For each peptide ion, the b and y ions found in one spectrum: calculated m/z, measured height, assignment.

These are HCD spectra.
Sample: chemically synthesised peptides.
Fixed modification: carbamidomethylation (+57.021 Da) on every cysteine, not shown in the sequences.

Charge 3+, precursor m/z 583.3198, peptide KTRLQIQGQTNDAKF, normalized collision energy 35
    166.09, 65% "y1"
    250.17, 12% "b4++"
    294.18, 100% "y2"
    314.20, 29% "b5++"
    365.22, 53% "y3"
    370.74, 53% "b6++"
    386.25, 18% "b3"
    434.77, 29% "b7++"
    463.28, 24% "b8++"
    480.25, 18% "y4"
    527.31, 41% "b9++"
    577.84, 18% "b10++"
    594.29, 24% "y5"
    627.39, 88% "b5"
    634.86, 12% "b11++"
    692.37, 76% "b12++"
    695.34, 41% "y6"
    727.89, 18% "b13++"
    740.48, 59% "b6"
    810.43, 18% "y14++"
    868.54, 41% "b7"
    880.42, 59% "y8"
    925.56, 24% "b8"
    1008.47, 6% "y9"
    1053.62, 12% "b9"

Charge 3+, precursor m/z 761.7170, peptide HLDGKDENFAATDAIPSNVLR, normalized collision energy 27
    175.12, 5% "y1"
    251.15, 7% "b2"
    343.20, 11% "y6++"
    366.18, 3% "b3"
    528.74, 2% "b9++"
    551.29, 1% "b5"
    564.26, 9% "b10++"
    588.35, 2% "y5"
    599.78, 12% "b11++"
    650.30, 7% "b12++"
    666.32, 2% "b6"
    685.40, 100% "y6"
    707.82, 22% "b13++"
    743.33, 31% "b14++"
    798.48, 14% "y7"
    799.88, 14% "b15++"
    869.52, 13% "y8"
    909.41, 4% "b8"
    984.55, 16% "y9"
    1017.00, 6% "y19++"
    1056.47, 3% "b9"
    1085.59, 17% "y10"
    1127.51, 4% "b10"
    1156.63, 16% "y11"
    1198.55, 2% "b11"
    1227.67, 6% "y12"

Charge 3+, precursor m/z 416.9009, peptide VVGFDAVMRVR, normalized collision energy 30
    175.12, 9% "y1"
    199.14, 6% "b2"
    274.19, 2% "y2"
    366.22, 25% "y6++"
    423.73, 5% "y7++"
    497.27, 5% "y8++"
    525.78, 100% "y9++"
    561.33, 2% "y4"
    575.31, 29% "y10++"
    660.40, 2% "y5"

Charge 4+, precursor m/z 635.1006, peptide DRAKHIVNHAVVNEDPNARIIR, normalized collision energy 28
    175.12, 3% "y1"
    410.74, 3% "b7++"
    420.26, 100% "y7++"
    477.78, 6% "y8++"
    535.29, 6% "y14+++"
    536.29, 12% "b9++"
    571.81, 15% "b10++"
    573.31, 6% "y15+++"
    599.32, 6% "y10++"
    606.33, 12% "y16+++"
    621.35, 9% "b11++"
    648.85, 12% "y11++"
    670.88, 3% "b12++"
    698.39, 21% "y12++"
    733.91, 15% "y13++"
    792.42, 6% "b14++"
    802.44, 6% "y14++"
    820.48, 3% "b7"
    849.94, 32% "b15++"
    859.46, 6% "y15++"

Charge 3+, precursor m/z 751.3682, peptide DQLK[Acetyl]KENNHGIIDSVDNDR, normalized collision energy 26
    175.12, 25% "y1"
    244.09, 72% "b2"
    290.15, 2% "y2"
    357.18, 17% "b3"
    404.19, 33% "y3"
    519.22, 10% "y4"
    527.28, 15% "b4"
    575.29, 49% "b9++"
    603.80, 64% "b10++"
    618.28, 10% "y5"
    620.80, 24% "y11++"
    660.34, 76% "b11++"
    705.32, 52% "y6"
    716.88, 37% "b12++"
    734.84, 12% "y13++"
    774.39, 37% "b13++"
    784.42, 8% "b6"
    799.36, 34% "y14++"
    820.34, 62% "y7"
    863.41, 71% "y15++"
    867.44, 3% "b15++"
    898.46, 7% "b7"
    924.96, 19% "b16++"
    933.43, 100% "y8"
    948.46, 60% "y16++"
    1005.01, 49% "y17++"
    1012.51, 13% "b8"
    1039.49, 19% "b18++"
    1046.51, 24% "y9"
    1103.53, 63% "y10"
    1149.56, 3% "b9"

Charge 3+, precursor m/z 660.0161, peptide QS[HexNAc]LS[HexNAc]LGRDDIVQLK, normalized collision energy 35
    147.11, 60% "y1"
    260.20, 100% "y2"
    388.26, 42% "y3"
    487.32, 26% "y4"
    522.30, 5% "y9++"
    578.84, 5% "y10++"
    600.41, 30% "y5"
    715.43, 5% "y6"
    830.46, 5% "y7"
    1043.58, 17% "y9"
    1156.67, 31% "y10"
    1446.78, 4% "y11"

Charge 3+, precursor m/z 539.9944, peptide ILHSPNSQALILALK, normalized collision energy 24
    147.11, 7% "y1"
    227.18, 8% "b2"
    260.20, 8% "y2"
    279.20, 3% "y5++"
    331.23, 16% "y3"
    331.68, 16% "b6++"
    335.75, 10% "y6++"
    364.23, 7% "b3"
    371.27, 5% "y7++"
    375.20, 20% "b7++"
    435.29, 5% "y8++"
    439.23, 38% "b8++"
    444.32, 38% "y4"
    451.27, 11% "b4"
    474.75, 30% "b9++"
    478.81, 5% "y9++"
    531.29, 10% "b10++"
    557.40, 69% "y5"
    584.36, 2% "y11++"
    587.83, 5% "b11++"
    627.87, 2% "y12++"
    644.37, 2% "b12++"
    662.36, 22% "b6"
    670.49, 77% "y6"
    679.89, 2% "b13++"
    696.40, 5% "y13++"
    741.52, 100% "y7"
    749.39, 12% "b7"
    752.95, 2% "y14++"
    869.58, 8% "y8"
    877.45, 9% "b8"
    948.49, 17% "b9"
    956.61, 4% "y9"
    1061.57, 5% "b10"

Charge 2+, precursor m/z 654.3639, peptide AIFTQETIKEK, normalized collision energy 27
    147.11, 9% "y1"
    185.13, 29% "b2"
    276.16, 7% "y2"
    332.20, 9% "b3"
    404.25, 12% "y3"
    433.24, 5% "b4"
    438.25, 4% "y7++"
    488.77, 14% "y8++"
    517.33, 5% "y4"
    561.30, 3% "b5"
    562.30, 100% "y9++"
    618.38, 12% "y5"
    618.85, 10% "y10++"
    690.35, 3% "b6"
    747.42, 19% "y6"
    791.39, 2% "b7"
    875.48, 23% "y7"
    904.48, 1% "b8"
    976.53, 51% "y8"
    1123.60, 65% "y9"
    1161.61, 7% "b10"

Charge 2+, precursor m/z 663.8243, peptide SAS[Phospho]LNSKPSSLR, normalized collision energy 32
    159.08, 3% "b2"
    175.12, 10% "y1"
    288.20, 2% "y2"
    326.07, 2% "b3"
    375.24, 2% "y3"
    444.75, 7% "y8++"
    462.27, 3% "y4"
    501.29, 22% "y9++"
    559.32, 100% "y5"
    584.79, 3% "y10++"
    687.41, 14% "y6"
    774.45, 38% "y7"
    888.49, 47% "y8"
    1001.57, 19% "y9"